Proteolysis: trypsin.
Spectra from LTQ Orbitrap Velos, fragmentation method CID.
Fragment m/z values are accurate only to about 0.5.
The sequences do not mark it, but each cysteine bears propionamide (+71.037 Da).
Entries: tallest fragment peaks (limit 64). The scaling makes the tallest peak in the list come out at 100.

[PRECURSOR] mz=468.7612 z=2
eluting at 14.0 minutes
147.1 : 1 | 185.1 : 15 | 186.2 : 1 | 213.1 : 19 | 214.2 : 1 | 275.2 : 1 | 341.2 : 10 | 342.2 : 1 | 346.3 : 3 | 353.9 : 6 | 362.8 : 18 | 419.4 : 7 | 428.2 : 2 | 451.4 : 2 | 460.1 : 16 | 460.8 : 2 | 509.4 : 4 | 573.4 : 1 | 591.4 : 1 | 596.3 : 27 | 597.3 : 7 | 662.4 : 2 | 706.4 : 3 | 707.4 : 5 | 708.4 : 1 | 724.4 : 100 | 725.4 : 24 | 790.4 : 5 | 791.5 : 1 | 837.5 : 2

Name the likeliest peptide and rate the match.
VIQSYAQK
Reliability: 99%

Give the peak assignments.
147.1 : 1 [unknown] | 185.1 : 15 [a2] | 186.2 : 1 [unknown] | 213.1 : 19 [b2] | 214.2 : 1 [unknown] | 275.2 : 1 [y2] | 341.2 : 10 [b3] | 342.2 : 1 [unknown] | 346.3 : 3 [y3] | 353.9 : 6 [y6-H2O++] | 362.8 : 18 [y6++] | 419.4 : 7 [y7++] | 428.2 : 2 [b4] | 451.4 : 2 [unknown] | 460.1 : 16 [parent-H2O++] | 460.8 : 2 [unknown] | 509.4 : 4 [y4] | 573.4 : 1 [b5-H2O] | 591.4 : 1 [b5] | 596.3 : 27 [y5] | 597.3 : 7 [y5 isotope] | 662.4 : 2 [b6] | 706.4 : 3 [y6-H2O] | 707.4 : 5 [y6-NH3] | 708.4 : 1 [y6-NH3 isotope] | 724.4 : 100 [y6] | 725.4 : 24 [y6 isotope] | 790.4 : 5 [b7] | 791.5 : 1 [b7 isotope] | 837.5 : 2 [unknown]

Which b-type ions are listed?
b2, b3, b4, b5, b6 and b7.